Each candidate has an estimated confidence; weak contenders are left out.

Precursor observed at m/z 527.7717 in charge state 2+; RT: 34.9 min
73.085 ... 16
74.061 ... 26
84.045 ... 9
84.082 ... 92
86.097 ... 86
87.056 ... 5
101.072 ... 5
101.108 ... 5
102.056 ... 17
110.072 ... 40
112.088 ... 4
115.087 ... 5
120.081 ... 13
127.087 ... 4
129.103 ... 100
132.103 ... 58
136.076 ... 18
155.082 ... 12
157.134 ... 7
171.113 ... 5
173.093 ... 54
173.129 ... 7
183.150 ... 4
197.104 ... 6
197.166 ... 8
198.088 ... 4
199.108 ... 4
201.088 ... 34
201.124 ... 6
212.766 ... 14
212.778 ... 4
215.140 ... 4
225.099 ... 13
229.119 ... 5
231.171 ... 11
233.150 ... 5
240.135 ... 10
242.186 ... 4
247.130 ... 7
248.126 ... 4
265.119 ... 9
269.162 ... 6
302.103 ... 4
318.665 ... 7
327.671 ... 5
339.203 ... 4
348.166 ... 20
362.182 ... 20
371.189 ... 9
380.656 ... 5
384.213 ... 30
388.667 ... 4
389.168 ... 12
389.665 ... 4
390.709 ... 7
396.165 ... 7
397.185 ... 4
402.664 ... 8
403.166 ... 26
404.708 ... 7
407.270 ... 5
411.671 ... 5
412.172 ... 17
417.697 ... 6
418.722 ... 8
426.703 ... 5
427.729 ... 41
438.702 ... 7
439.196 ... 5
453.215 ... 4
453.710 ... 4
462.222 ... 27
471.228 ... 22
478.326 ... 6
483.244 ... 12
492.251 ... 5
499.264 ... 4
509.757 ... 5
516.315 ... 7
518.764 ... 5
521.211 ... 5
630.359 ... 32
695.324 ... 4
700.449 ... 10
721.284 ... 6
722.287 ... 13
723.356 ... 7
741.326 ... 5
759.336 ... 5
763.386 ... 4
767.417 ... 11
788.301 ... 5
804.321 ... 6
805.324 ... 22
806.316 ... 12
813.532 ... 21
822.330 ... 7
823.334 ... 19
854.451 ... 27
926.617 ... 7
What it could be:
* AESHNRIDL | 99%
Molecular formula: C43H71N15O16
Theoretical neutral mass: 1053.5203 Da
Share of listed intensity explained: 42%
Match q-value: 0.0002
Organism: Homo sapiens
Neutral mass: 1053.529 Da
Residues whose order the peaks leave open: none
Explained peaks: y1 at 132.103 | y2 at 247.130 | y4 at 516.315 | y5 at 630.359 | y6 at 767.417 | y6++ at 384.213 | y7 at 854.451 | y7++ at 427.729 | y8++ at 492.251 | b2 at 201.088 | b6 at 695.324 | b6++ at 348.166 | b7++ at 404.708 | b8++ at 462.222 | y2-H2O at 229.119 | y7-H2O++ at 418.722 | y8-H2O++ at 483.244 | b5-H2O at 521.211 | b8-H2O++ at 453.215 | b8-NH3++ at 453.710 | a2 at 173.093 | prec-H2O++ at 518.764 | NRID internal at 499.264 | imm. E-H2O at 84.045 | imm. L/I at 86.097 | imm. N at 87.056 | imm. E at 102.056 | imm. H at 110.072 | imm. R-NH3 at 112.088

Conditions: In terms of species, the sample is from Homo sapiens. Sample conditions: strain: HAP1; material: cultured cells; extract: HLA class I immunopeptides (W6/32 immunoprecipitation). No protease was used to prepare these peptides. Instrument used: Q Exactive HF. Fragmentation used: HCD.